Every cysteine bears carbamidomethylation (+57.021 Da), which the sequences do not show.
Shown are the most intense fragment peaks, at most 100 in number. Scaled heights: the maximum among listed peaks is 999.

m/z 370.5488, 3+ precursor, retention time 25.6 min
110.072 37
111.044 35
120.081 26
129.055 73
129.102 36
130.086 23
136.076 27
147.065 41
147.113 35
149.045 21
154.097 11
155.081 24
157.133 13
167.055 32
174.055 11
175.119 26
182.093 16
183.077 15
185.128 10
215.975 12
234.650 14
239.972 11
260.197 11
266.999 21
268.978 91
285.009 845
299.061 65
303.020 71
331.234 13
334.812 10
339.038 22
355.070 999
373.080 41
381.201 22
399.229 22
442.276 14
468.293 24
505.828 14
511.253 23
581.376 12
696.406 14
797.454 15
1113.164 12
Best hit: QALTDIHALK (confidence 90%)
Chemical formula: C49H84N14O15
Matched intensity: 11%
Protein match: Succinate dehydrogenase flavoprotein subunit (sdhA, O53370)
Residues: 477-486
Residues the ladder does not order: Q1-L3
Labelled peaks:
110.072 imm. H
129.102 y1-H2O
130.086 y1-NH3
147.113 y1
182.093 b2-H2O
183.077 b2-NH3
234.650 y4++
260.197 y2
331.234 y3
381.201 b7-H2O++
399.229 y7++
468.293 y4
511.253 b5-H2O
581.376 y5
696.406 y6
797.454 y7

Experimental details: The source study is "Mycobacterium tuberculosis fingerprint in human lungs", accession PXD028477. Species in the dataset: Homo sapiens and Mycobacterium tuberculosis H37Rv. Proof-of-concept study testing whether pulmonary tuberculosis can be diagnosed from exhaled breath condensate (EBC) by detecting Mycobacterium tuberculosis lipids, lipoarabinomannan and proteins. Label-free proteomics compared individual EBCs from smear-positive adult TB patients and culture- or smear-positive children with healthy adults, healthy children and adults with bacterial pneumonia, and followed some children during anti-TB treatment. Recorded for this sample: material: exhaled breath condensate; extract: total protein, trypsin digest. Digest: trypsin. The mass spectrometer was Q Exactive HF-X.